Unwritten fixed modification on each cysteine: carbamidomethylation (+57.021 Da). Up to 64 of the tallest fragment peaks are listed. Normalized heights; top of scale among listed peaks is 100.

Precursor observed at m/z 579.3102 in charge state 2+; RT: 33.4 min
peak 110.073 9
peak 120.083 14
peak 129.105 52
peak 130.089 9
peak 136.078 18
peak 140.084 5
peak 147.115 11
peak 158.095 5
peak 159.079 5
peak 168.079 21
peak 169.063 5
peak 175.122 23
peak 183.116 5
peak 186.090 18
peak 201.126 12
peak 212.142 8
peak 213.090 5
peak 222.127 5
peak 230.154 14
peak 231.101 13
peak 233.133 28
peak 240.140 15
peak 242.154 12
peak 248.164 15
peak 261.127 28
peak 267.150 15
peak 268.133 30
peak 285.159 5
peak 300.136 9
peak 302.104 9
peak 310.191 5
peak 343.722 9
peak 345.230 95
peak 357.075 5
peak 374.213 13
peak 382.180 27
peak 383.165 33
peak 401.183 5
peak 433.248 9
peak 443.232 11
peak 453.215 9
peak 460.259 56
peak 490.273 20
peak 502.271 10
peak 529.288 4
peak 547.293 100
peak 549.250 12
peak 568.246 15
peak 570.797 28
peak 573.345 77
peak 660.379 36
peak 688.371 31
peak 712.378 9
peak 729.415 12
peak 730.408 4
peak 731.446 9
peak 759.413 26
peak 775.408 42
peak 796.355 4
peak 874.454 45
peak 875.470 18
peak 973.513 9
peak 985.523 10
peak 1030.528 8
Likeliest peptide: [+42.0106]-IQVDIGGGQTK, 0.90
Mods: acetylation on the N-terminus; Bond coverage: 7 of 10; Observed mass: 1156.606 Da; Order not fixed by the main ion series: I1-V3, G8-Q9
Ion assignments: 547.293: y6, 129.105: y1-H2O, 775.408: y8, 660.379: y7, 490.273: y5, 248.164: y2, 230.154: y2-H2O, 147.115: y1, 300.136: int. GGGQ, 130.089: y1-NH3, 433.248: y4, 285.159: int. IGGG

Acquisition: The sample comes from Homo sapiens. How were the ions fragmented? By HCD.